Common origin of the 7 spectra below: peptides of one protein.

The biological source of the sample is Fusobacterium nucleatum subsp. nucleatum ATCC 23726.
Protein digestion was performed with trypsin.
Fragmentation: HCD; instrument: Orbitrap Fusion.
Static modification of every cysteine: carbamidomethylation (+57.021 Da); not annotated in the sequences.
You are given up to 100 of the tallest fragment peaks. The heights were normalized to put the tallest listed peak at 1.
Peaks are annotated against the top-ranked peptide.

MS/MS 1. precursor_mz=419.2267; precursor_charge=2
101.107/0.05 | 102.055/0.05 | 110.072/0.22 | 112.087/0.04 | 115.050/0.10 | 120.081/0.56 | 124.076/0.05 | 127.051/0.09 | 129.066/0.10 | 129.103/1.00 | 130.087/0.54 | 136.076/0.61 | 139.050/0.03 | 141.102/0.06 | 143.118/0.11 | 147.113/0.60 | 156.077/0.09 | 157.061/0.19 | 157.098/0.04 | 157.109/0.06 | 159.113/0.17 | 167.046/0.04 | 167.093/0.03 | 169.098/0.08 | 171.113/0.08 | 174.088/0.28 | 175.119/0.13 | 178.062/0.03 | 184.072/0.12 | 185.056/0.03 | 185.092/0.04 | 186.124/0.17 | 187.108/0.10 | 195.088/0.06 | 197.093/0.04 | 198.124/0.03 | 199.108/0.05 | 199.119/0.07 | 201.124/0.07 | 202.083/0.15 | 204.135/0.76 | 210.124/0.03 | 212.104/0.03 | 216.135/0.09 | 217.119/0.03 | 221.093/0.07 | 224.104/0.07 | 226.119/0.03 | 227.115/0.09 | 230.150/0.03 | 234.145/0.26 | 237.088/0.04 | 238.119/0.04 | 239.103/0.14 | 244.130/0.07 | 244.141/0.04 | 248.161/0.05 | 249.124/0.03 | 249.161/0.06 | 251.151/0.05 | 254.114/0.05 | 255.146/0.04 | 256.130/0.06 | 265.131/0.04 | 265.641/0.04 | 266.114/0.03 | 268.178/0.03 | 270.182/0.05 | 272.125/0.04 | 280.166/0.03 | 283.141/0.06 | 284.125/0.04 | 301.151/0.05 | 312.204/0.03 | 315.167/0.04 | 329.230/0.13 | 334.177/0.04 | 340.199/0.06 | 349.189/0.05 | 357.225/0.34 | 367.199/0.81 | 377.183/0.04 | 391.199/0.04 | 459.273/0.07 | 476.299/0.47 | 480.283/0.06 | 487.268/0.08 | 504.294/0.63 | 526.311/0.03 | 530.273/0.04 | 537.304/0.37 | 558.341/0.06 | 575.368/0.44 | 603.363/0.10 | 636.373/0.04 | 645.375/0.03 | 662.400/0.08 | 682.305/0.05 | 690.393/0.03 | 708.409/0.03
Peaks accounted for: 147.113 = y(1); 204.135 = y(2); 367.199 = y(3); 480.283 = y(4); 537.304 = y(5); 636.373 = y(6); 202.083 = b(2); 301.151 = b(3); 129.103 = y(1)-18; 130.087 = y(1)-17; 186.124 = y(2)-18; 187.108 = y(2)-17; 349.189 = y(3)-18; 184.072 = b(2)-18; 185.056 = b(2)-17; 283.141 = b(3)-18; 284.125 = b(3)-17; 174.088 = a(2); 226.119 = int. SVG-18; 244.130 = int. SVG; 270.182 = int. VGI; 334.177 = int. GIY; 391.199 = int. GIYG; 101.107 = Imm-K; 136.076 = Imm-Y
Peptide matches: {"NSVGIYGK": "99%"}
Likely co-fragmented peptide: RSLFVSK, charge 2, m/z 418.75; its peaks: 234.145 = y(2); 244.141 = b(2); 357.225 = b(3); 504.294 = b(4); 603.363 = b(5); 690.393 = b(6)

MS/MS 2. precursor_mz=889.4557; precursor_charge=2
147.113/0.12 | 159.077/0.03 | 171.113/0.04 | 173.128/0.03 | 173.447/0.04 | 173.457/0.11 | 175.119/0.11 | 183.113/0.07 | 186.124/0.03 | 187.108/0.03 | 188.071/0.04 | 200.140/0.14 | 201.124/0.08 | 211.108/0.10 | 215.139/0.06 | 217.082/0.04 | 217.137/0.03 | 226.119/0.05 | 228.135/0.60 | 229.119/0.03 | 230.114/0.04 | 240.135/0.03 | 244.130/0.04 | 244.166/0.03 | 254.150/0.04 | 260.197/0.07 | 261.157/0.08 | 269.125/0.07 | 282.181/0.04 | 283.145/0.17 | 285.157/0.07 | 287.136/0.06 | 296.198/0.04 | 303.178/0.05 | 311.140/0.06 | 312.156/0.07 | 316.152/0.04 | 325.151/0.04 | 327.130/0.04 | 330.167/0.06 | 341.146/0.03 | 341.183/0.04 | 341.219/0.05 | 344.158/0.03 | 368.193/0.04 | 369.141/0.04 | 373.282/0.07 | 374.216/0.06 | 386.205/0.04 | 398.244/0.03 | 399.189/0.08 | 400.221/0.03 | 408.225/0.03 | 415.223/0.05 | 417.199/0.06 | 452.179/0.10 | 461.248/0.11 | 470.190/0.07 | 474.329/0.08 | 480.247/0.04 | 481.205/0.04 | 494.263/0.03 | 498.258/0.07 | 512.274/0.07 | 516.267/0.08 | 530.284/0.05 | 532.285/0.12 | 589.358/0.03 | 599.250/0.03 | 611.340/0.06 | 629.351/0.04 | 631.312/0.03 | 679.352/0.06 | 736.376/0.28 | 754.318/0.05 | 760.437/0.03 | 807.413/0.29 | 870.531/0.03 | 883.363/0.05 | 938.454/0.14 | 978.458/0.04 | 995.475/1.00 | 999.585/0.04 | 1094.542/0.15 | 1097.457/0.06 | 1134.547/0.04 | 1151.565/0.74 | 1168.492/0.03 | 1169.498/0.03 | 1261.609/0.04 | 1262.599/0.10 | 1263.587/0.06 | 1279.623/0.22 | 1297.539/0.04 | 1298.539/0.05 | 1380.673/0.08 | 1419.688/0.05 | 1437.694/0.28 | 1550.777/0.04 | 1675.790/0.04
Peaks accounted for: 175.119 = y(1); 303.178 = y(3); 374.216 = y(4); 461.248 = y(5); 532.285 = y(6); 679.352 = y(7); 736.376 = y(8); 807.413 = y(9); 938.454 = y(10); 995.475 = y(11); 1094.542 = y(12); 1151.565 = y(13); 1279.623 = y(14); 1380.673 = y(15); 1437.694 = y(16); 1550.777 = y(17); 228.135 = b(2); 341.219 = b(3); 398.244 = b(4); 1134.547 = y(13)-17; 1261.609 = y(14)-18; 1262.599 = y(14)-17; 631.312 = y(14)-18^2; 1419.688 = y(16)-18; 211.108 = b(2)-17; 200.140 = a(2); 159.077 = int. GT; 171.113 = int. IG; 230.114 = int. TQ; 269.125 = int. GTQ-18; 285.157 = int. NIG; 287.136 = int. GTQ; 344.158 = int. GTQG; 386.205 = int. NIGT; 400.221 = int. IGTQ
Peptide matches: {"INIGTQGVGMAGFASAGAR": "99%"}

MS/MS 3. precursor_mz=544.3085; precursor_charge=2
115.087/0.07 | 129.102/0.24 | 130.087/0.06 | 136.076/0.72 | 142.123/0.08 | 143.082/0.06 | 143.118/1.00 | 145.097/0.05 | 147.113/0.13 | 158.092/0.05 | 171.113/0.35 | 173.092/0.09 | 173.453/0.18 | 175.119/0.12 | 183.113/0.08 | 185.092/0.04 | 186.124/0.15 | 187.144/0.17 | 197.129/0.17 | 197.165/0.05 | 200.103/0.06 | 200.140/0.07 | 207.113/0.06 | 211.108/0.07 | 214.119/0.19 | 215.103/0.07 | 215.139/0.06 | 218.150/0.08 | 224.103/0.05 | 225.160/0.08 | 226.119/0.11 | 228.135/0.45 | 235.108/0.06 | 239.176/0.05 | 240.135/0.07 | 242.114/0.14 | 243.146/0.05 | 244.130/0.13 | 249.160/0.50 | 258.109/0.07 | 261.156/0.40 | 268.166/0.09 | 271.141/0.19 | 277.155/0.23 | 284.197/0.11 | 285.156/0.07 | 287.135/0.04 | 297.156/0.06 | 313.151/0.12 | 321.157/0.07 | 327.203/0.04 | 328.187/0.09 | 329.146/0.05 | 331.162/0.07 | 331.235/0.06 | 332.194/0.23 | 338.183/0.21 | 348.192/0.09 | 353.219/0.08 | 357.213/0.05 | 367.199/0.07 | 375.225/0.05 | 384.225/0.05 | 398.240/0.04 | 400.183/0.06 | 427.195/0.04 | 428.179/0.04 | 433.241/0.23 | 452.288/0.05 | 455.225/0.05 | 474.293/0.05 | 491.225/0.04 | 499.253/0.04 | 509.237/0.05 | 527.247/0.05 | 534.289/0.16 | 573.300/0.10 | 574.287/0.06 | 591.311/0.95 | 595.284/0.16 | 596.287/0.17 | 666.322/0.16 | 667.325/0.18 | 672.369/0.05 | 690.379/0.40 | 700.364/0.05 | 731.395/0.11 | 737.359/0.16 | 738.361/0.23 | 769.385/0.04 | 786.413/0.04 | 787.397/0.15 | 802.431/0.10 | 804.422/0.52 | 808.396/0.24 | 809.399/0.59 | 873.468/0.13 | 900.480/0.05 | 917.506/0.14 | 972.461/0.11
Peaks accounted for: 147.113 = y(1); 261.156 = y(2); 332.194 = y(3); 433.241 = y(4); 534.289 = y(5); 591.311 = y(6); 690.379 = y(7); 804.422 = y(8); 917.506 = y(9); 171.113 = b(2); 284.197 = b(3); 398.240 = b(4); 129.102 = y(1)-18; 130.087 = y(1)-17; 243.146 = y(2)-18; 244.130 = y(2)-17; 573.300 = y(6)-18; 574.287 = y(6)-17; 672.369 = y(7)-18; 786.413 = y(8)-18; 787.397 = y(8)-17; 900.480 = y(9)-17; 143.118 = a(2); 271.141 = int. NVG; 287.135 = int. TAN; 327.203 = int. INV; 331.162 = int. GTTA; 384.225 = int. INVG
Peptide matches: {"GIINVGTTANK": "99%"}
Likely co-fragmented peptide: LYAAAGAEYR, charge 2, m/z 542.78; its peaks: 175.119 = y(1); 277.155 = b(2); 338.183 = y(2); 348.192 = b(3); 595.284 = y(5); 666.322 = y(6); 737.359 = y(7); 808.396 = y(8)

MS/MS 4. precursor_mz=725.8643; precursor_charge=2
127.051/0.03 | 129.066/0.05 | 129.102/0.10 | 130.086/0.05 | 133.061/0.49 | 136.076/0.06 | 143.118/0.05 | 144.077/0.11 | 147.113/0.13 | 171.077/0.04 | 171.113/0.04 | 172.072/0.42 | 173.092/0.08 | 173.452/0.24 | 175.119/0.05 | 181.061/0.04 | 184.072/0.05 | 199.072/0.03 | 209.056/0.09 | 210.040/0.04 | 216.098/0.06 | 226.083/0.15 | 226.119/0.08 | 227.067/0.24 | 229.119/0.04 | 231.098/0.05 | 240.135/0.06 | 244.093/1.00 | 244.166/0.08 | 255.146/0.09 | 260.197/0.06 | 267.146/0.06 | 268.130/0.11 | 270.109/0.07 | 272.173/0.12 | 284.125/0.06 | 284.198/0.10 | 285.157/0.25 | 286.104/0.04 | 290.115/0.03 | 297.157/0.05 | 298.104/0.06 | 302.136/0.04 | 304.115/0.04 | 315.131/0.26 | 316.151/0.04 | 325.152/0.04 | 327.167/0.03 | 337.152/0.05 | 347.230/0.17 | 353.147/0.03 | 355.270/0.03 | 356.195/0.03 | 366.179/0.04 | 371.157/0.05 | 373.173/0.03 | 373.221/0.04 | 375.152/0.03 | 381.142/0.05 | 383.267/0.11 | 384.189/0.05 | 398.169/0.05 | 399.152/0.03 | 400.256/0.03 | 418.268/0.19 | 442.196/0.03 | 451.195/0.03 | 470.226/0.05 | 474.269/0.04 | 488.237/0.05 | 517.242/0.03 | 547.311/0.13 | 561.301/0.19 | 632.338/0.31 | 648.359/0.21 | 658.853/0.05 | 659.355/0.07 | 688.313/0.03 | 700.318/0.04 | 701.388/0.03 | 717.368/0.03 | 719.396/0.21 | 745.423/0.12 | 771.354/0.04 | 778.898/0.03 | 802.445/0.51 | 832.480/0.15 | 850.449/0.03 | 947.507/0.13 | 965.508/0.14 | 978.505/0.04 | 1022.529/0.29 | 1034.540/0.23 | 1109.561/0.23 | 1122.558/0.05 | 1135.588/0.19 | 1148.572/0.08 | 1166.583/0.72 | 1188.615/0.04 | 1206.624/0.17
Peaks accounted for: 175.119 = y(1); 272.173 = y(2); 373.221 = y(3); 474.269 = y(4); 561.301 = y(5); 632.338 = y(6); 745.423 = y(7); 802.445 = y(8); 965.508 = y(9); 1022.529 = y(10); 1109.561 = y(11); 1166.583 = y(12); 172.072 = b(2); 285.157 = b(3); 255.146 = y(2)-17; 356.195 = y(3)-17; 1148.572 = y(12)-18; 267.146 = b(3)-18; 268.130 = b(3)-17; 325.152 = b(4)-17; 688.313 = b(8)-18; 144.077 = a(2); 136.076 = Imm-Y
Peptide matches: {"NGLGSGYGLASTTPR": "90%"}
Likely co-fragmented peptide: DQATSDLATEASLK, charge 2, m/z 725.36; its peaks: 147.113 = y(1); 244.093 = b(2); 260.197 = y(2); 315.131 = b(3); 347.230 = y(3); 418.268 = y(4); 547.311 = y(5); 648.359 = y(6); 719.396 = y(7); 832.480 = y(8); 947.507 = y(9); 1034.540 = y(10); 1135.588 = y(11); 1206.624 = y(12)

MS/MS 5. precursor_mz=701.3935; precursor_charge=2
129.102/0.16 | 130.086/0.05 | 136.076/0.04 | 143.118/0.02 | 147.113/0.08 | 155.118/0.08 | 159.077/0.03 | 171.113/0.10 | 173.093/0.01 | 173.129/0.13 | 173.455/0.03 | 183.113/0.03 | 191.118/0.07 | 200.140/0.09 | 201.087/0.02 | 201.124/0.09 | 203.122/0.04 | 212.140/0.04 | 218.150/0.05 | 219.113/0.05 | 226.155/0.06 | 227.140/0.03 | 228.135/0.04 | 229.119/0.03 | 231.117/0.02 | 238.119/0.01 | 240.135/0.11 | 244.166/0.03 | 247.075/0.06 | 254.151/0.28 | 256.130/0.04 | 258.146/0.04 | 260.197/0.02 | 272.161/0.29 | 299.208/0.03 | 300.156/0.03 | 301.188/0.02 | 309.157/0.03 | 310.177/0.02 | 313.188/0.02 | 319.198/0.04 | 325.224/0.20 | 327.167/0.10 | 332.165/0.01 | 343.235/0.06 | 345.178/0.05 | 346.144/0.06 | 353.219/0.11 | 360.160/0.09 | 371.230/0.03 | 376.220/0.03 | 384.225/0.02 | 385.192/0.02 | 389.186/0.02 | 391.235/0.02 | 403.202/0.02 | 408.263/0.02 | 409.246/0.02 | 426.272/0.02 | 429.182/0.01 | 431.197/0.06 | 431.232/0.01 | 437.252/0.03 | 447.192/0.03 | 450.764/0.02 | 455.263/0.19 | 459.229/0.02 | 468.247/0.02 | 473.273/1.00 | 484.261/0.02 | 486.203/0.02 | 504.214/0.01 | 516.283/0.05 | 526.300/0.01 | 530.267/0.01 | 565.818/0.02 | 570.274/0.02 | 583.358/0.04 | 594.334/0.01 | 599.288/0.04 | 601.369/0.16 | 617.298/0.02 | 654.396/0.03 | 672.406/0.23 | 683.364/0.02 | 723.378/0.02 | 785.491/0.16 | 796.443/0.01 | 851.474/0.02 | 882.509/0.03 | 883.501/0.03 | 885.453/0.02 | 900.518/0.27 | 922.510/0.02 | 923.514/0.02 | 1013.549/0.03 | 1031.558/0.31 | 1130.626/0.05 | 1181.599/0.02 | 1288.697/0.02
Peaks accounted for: 147.113 = y(1); 218.150 = y(2); 319.198 = y(3); 376.220 = y(4); 473.273 = y(5); 601.369 = y(6); 672.406 = y(7); 785.491 = y(8); 900.518 = y(9); 450.764 = y(9)^2; 1031.558 = y(10); 516.283 = y(10)^2; 1130.626 = y(11); 565.818 = y(11)^2; 1288.697 = y(13); 171.113 = b(2); 272.161 = b(3); 371.230 = b(4); 617.298 = b(6); 129.102 = y(1)-18; 130.086 = y(1)-17; 200.140 = y(2)-18; 201.124 = y(2)-17; 301.188 = y(3)-18; 455.263 = y(5)-18; 583.358 = y(6)-18; 654.396 = y(7)-18; 882.509 = y(9)-18; 1013.549 = y(10)-18; 254.151 = b(3)-18; 353.219 = b(4)-18; 484.261 = b(5)-18; 599.288 = b(6)-18; 143.118 = a(2); 244.166 = a(3); 343.235 = a(4); 159.077 = int. GT; 173.093 = int. TA; 203.122 = int. VM-28; 226.155 = int. KP; 229.119 = int. DI; 231.117 = int. VM; 238.119 = int. PGT-18; 240.135 = int. GTV-18; 247.075 = int. MD; 256.130 = int. PGT; 258.146 = int. GTV; 300.156 = int. DIA; 327.167 = int. PGTA; 332.165 = int. TVM; 346.144 = int. VMD; 360.160 = int. MDI; 384.225 = int. KPGT; 389.186 = int. GTVM; 431.197 = int. MDIA; 447.192 = int. TVMD; 459.229 = int. VMDI
Peptide matches: {"LGTVMDIAKPGTAK": "99%"}

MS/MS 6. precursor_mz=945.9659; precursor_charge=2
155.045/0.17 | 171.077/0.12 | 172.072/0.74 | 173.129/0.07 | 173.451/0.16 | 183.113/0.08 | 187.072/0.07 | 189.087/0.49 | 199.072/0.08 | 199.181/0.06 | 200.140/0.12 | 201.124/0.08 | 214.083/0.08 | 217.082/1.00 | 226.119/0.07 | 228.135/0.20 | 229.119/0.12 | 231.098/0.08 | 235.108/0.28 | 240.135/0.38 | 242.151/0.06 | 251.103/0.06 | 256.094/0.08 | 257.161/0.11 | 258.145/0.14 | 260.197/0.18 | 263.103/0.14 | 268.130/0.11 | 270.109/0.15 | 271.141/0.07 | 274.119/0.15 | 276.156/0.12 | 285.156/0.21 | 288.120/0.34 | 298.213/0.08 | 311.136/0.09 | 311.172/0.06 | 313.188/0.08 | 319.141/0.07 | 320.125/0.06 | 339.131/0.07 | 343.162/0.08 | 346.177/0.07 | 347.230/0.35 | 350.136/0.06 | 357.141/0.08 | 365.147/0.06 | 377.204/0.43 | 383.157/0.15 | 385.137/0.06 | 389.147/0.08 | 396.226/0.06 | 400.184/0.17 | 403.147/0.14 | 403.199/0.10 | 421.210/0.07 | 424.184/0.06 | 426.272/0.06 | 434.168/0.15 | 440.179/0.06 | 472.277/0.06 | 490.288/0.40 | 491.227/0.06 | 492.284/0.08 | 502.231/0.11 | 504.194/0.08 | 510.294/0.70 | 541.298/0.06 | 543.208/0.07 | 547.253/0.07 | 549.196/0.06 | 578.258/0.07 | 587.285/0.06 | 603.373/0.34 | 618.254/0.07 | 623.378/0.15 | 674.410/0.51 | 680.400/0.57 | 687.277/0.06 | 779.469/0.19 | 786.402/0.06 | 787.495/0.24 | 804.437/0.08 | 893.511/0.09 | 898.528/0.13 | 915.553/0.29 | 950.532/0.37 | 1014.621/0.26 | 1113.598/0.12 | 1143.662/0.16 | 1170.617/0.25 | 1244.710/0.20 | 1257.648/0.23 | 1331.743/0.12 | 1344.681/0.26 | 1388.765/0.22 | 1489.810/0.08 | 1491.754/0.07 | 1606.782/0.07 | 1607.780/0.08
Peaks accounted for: 260.197 = y(2); 347.230 = y(3); 510.294 = y(4); 623.378 = y(5); 680.400 = y(6); 779.469 = y(7); 893.511 = y(8); 950.532 = y(9); 1113.598 = y(10); 1170.617 = y(11); 1257.648 = y(12); 1344.681 = y(13); 1491.754 = y(14); 1606.782 = y(15); 172.072 = b(2); 285.156 = b(3); 400.184 = b(4); 547.253 = b(5); 492.284 = y(4)-18; 155.045 = b(2)-17; 268.130 = b(3)-17; 383.157 = b(4)-17; 257.161 = a(3); 271.141 = int. GNV; 343.162 = int. NID; 350.136 = int. DFS; 365.147 = int. SGYG; 421.210 = int. GIYS; 1607.780 = y(15) 13C
Peptide matches: {"GNIDFSSGYGNVGIYSIK": "99%"}

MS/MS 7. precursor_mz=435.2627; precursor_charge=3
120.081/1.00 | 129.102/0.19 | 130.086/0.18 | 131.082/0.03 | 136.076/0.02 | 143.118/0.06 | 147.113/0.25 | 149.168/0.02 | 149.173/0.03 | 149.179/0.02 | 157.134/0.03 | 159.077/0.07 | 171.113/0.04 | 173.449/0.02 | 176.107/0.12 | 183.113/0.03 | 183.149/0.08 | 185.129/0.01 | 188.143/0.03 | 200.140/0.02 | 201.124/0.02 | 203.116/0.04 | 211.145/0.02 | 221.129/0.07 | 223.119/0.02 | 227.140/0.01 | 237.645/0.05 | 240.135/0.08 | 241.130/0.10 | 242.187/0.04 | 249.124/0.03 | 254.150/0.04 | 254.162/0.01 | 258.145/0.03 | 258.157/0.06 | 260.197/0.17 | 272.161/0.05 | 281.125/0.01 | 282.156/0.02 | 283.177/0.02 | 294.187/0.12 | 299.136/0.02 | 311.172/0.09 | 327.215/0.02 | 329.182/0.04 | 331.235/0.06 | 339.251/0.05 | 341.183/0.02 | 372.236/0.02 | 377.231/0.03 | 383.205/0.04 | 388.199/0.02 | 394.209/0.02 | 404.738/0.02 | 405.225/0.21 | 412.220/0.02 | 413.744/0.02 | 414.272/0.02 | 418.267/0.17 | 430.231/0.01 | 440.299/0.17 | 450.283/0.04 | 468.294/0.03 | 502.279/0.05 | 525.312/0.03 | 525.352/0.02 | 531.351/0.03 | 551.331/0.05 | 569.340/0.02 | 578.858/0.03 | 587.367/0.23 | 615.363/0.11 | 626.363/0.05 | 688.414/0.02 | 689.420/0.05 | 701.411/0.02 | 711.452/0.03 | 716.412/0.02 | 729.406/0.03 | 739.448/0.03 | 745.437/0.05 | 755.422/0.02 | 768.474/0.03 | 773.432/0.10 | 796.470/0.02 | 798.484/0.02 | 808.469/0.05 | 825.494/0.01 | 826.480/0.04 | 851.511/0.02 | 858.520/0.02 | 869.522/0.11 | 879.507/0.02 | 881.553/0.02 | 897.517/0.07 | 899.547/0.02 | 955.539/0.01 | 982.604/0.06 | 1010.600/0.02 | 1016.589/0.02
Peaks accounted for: 147.113 = y(1); 260.197 = y(2); 331.235 = y(3); 418.267 = y(4); 531.351 = y(5); 689.420 = y(7); 450.283 = y(9)^2; 578.858 = y(11)^2; 249.124 = b(2); 405.225 = b(3); 203.116 = b(3)^2; 502.279 = b(4); 615.363 = b(5); 716.412 = b(6); 773.432 = b(7); 129.102 = y(1)-18; 130.086 = y(1)-17; 242.187 = y(2)-18; 201.124 = y(4)-17^2; 881.553 = y(9)-18; 388.199 = b(3)-17; 755.422 = b(7)-18; 955.539 = b(9)-18; 221.129 = a(2); 377.231 = a(3); 587.367 = a(5); 688.414 = a(6); 745.437 = a(7); 131.082 = int. TG-28; 143.118 = int. GL-28; 157.134 = int. AL-28; 159.077 = int. TG; 171.113 = int. GL; 183.149 = int. PI-28; 185.129 = int. AL; 211.145 = int. PI; 240.135 = int. GLS-18; 254.150 = int. ITG-18; 254.162 = int. RP; 258.145 = int. GLS; 258.157 = int. TR; 272.161 = int. ITG; 329.182 = int. GLSA; 468.294 = int. TRPI; 120.081 = Imm-F
Peptide matches: {"FTRPITGLSALK": "99%"}

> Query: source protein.
Autotransporter domain-containing protein (HMPREF0397_1414, D5RDX9).